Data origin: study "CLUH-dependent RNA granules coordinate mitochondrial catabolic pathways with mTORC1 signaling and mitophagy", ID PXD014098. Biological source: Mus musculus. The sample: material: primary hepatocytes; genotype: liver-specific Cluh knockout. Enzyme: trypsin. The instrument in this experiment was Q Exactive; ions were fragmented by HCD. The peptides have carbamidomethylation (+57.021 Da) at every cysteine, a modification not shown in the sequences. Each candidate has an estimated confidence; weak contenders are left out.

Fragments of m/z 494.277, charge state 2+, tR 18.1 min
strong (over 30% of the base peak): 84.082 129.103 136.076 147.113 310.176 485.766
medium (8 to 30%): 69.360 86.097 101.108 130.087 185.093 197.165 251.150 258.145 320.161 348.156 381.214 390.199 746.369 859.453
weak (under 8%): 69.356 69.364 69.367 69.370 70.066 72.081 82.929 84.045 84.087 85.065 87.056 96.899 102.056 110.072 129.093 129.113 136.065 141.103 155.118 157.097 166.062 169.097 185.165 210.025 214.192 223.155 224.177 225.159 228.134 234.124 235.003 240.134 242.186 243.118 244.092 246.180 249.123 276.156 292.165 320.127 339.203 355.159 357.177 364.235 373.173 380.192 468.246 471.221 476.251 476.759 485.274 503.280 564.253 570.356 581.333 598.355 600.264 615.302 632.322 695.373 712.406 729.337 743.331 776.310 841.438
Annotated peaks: 84.05 is imm E-H2O; 84.08 is imm K-NH3; 86.10 is imm L/I; 87.06 is imm N; 101.11 is a1; 102.06 is imm E; 129.10 is y1-H2O; 130.09 is y1-NH3; 147.11 is y1; 214.19 is a2; 224.18 is b2-H2O; 225.16 is b2-NH3; 242.19 is b2; 258.15 is y2-H2O; 276.16 is y2; 339.20 is b3-NH3; 357.18 is internal-LNE; 373.17 is y3-NH3; 390.20 is y3; 468.25 is b4-NH3; 471.22 is internal-NEIN; 485.27 is b4; 485.77 is precursor-NH3^2; 503.28 is y4; 581.33 is b5-NH3; 598.36 is b5; 615.30 is y5-NH3; 632.32 is y5; 695.37 is b6-NH3; 712.41 is b6; 729.34 is y6-NH3; 746.37 is y6; 841.44 is b7; 859.45 is y7
First choice: KLNEINEK (prob. 99%)
Modifications: none
Chemical formula: C42H74N12O15
Theoretical neutral mass: 986.5397 Da
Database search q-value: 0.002
Species: Mus musculus
Measured neutral mass: 986.539 Da